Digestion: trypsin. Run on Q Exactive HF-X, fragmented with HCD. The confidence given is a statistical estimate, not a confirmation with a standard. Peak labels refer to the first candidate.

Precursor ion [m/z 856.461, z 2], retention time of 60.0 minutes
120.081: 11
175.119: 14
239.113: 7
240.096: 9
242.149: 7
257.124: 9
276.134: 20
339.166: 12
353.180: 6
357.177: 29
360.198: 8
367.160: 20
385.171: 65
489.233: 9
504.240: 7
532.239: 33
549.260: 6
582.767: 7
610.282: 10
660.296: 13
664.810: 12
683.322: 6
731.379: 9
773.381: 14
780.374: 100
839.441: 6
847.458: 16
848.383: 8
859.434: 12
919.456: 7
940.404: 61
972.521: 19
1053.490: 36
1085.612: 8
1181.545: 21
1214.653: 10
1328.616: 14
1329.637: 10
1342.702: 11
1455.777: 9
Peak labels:
* 175.12 = y1
* 239.11 = b2-H2O
* 240.10 = b2-NH3
* 257.12 = b2
* 353.18 = b3-NH3
* 610.28 = b5-NH3
* 731.38 = y6
* 847.46 = precursor-H2O++
* 859.43 = y7
* 972.52 = y8
* 1085.61 = y9
* 1214.65 = y10
* 1342.70 = y11
* 1455.78 = y12
Possible peptides:
1) QQIQEILQQNSNLR, 0.99
Theoretical neutral mass: 1710.9013 Da
Backbone bonds with an ion: 8 of 13